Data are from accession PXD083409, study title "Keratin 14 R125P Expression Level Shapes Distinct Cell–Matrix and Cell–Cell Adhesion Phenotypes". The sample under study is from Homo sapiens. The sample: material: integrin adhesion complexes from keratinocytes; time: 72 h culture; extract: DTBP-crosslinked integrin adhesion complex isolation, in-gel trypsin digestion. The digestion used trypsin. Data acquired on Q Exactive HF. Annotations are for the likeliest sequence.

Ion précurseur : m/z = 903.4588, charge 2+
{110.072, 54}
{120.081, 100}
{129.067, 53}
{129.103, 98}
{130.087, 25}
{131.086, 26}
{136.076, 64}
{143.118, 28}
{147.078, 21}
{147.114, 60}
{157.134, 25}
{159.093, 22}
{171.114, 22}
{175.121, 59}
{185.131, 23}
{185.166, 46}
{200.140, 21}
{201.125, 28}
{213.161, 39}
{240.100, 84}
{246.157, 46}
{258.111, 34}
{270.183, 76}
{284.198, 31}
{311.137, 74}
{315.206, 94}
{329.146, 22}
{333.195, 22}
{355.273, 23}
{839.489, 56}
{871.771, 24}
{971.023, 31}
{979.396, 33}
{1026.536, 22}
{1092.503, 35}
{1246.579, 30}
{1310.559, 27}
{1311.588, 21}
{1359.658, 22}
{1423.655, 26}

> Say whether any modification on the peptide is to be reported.
Yes (oxidation on M7).

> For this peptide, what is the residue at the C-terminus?
Lysine, written K.

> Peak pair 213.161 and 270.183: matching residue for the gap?
The two peaks differ by 57.022; this matches glycine (G), residue mass 57.021.

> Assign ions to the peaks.
y1 = 147.114 | y2 = 333.195 | y8 = 979.396 | y9 = 1092.503 | y11 = 1310.559 | y12 = 1423.655 | b2 = 213.161 | b3 = 270.183 | y1-H2O = 129.103 | y1-NH3 = 130.087 | y12-CH4SO = 1359.658 | a2 = 185.166 | int(LGI) = 284.198 | imm W = 159.093

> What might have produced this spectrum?
VLGILAM(+15.99)IDEGETDWK (99%)

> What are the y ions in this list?
y1, y2, y8, y9, y11 and y12.

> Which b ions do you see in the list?
b2 and b3.

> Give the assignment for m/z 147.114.
m/z 147.114 corresponds to y1, i.e. the last residue (K), charge 1+.

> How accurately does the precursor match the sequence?
The calculated m/z is 903.4531, so the error is +6.3 ppm.